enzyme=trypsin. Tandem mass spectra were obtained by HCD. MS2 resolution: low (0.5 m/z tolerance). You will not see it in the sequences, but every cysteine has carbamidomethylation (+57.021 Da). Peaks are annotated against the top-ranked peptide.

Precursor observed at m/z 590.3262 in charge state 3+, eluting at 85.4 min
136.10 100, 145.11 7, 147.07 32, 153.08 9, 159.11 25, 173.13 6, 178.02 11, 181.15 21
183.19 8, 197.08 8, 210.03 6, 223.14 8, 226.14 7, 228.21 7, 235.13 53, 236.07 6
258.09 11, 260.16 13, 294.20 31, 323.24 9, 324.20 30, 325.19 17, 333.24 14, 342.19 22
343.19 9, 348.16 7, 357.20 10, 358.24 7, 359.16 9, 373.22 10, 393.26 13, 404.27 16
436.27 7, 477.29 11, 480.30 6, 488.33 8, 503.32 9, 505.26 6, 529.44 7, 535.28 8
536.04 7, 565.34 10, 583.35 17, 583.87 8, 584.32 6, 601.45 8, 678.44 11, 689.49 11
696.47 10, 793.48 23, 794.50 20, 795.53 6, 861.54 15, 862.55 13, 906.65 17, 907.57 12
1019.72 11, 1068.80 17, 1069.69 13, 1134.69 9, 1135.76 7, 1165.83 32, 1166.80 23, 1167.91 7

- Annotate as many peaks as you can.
  147.07: y1+, 260.16: y2+, 373.22: y3+, 488.33: y4+, 601.45: y5+, 1068.80: y9+, 1165.83: y10+, 503.32: y13+++, 235.13: a2+, 583.35: y10++ or y5-H2O+, 136.10: Imm-Y, 1069.69: y9+ iso1, 1166.80: y10+ iso1

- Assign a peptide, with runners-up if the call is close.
  VYGFHPPQIEIDLLK, probability 99%

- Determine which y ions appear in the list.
  y1, y2, y3, y4, y5, y9, y10 and y13.

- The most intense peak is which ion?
  The peak at m/z 136.10 is assigned to Imm-Y, which represents the immonium ion of tyrosine.

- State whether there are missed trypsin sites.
  Missed cleavages: none.